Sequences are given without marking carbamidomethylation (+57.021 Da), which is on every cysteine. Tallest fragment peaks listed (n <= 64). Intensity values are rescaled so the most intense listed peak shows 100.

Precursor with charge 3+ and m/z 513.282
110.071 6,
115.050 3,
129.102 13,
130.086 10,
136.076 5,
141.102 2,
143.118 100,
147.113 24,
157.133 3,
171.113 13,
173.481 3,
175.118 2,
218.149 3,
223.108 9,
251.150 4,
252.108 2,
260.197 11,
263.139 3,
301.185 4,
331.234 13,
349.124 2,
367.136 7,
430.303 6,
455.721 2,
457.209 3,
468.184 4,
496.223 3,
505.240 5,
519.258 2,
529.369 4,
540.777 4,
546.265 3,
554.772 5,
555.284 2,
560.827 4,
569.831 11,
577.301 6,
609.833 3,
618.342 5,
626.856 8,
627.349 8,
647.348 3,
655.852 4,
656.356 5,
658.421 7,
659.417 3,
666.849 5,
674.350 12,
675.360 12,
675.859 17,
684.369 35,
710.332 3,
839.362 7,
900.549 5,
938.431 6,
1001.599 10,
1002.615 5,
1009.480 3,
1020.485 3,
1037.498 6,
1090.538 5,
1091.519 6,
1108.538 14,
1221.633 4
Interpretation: GIDNHTK[GG]EVVAIK
Confidence: 99%
Not ruled out: none
Modifications: a diglycine remnant of ubiquitin on K7 | Elemental formula: C66H112N20O22 | Share of listed intensity explained: 71% | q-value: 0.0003 | Protein match: Serine/threonine-protein kinase 25 (Stk25, Q9Z2W1) | Position in protein: 37-49
Fragment assignments:
143.118  a2
684.369  y11^2+
147.113  y1
675.859  y11-17^2+
1108.538  b9
331.234  y3
129.102  y1-18
171.113  b2
675.360  y11-18^2+
260.197  y2
569.831  y9^2+
1001.599  y8
130.086  y1-17
626.856  y10^2+
367.136  internal-DNH
430.303  y4
110.071  imm H
1091.519  b9-17
505.240  b8^2+
618.342  y10-17^2+
900.549  y7
554.772  b9^2+
1090.538  b9-18
529.369  y5
560.827  y9-18^2+
468.184  internal-DNHT
1009.480  b8
546.265  b9-17^2+
252.108  internal-NH

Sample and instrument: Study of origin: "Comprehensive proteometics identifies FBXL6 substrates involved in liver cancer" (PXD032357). The specimen is from Mus musculus. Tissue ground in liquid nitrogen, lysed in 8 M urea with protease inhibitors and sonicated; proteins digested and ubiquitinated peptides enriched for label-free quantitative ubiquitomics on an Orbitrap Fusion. Conditions of this sample: material: liver tissue; health: hepatocellular carcinoma. The enzyme used for digestion was trypsin. Fragment spectra were generated by HCD and measured on Orbitrap Fusion.